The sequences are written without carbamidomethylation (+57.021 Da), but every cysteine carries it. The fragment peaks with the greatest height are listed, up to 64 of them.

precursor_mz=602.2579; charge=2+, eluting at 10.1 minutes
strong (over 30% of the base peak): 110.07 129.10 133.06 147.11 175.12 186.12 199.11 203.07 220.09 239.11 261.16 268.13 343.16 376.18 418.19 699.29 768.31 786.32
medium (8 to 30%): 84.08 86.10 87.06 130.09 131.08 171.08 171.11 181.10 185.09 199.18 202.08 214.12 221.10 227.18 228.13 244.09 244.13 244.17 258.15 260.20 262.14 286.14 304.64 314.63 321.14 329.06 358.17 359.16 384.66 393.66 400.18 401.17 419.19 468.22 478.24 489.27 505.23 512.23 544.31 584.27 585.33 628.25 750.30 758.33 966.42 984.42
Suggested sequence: HTTQCASPTSN
Probability: 99%
Modifications: only the fixed ones
Calculated monoisotopic mass: 1202.4986 Da
Share of listed intensity explained: 54%
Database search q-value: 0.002
From protein: Secreted protein (nspg-10, Q19591)
Residues: 217-227
Organism: Caenorhabditis elegans
Precursor neutral mass: 1202.501 Da
Cleavage: one end was not made by the enzyme
Annotation:
- 133.06: y1
- 220.09: y2
- 321.14: y3
- 418.19: y4
- 505.23: y5
- 239.11: b2
- 468.22: b4
- 628.25: b5
- 314.63: b5++
- 699.29: b6
- 786.32: b7
- 393.66: b7++
- 984.42: b9
- 202.08: y2-H2O
- 203.07: y2-NH3
- 400.18: y4-H2O
- 401.17: y4-NH3
- 221.10: b2-H2O
- 768.31: b7-H2O
- 384.66: b7-H2O++
- 966.42: b9-H2O
- 758.33: a7
- 171.11: int PT-CO
- 181.10: int PT-H2O
- 185.09: int SP
- 199.11: int PT
- 268.13: int SPT-H2O
- 286.14: int SPT
- 87.06: N immonium
- 110.07: H immonium

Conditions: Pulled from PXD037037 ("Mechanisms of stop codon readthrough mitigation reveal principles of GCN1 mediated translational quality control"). Species listed for the study: Caenorhabditis elegans and Homo sapiens. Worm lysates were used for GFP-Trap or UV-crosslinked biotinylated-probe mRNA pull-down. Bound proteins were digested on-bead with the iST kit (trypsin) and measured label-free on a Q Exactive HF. Cleaved with trypsin. Tandem mass spectra were obtained on Q Exactive HF by means of HCD fragmentation.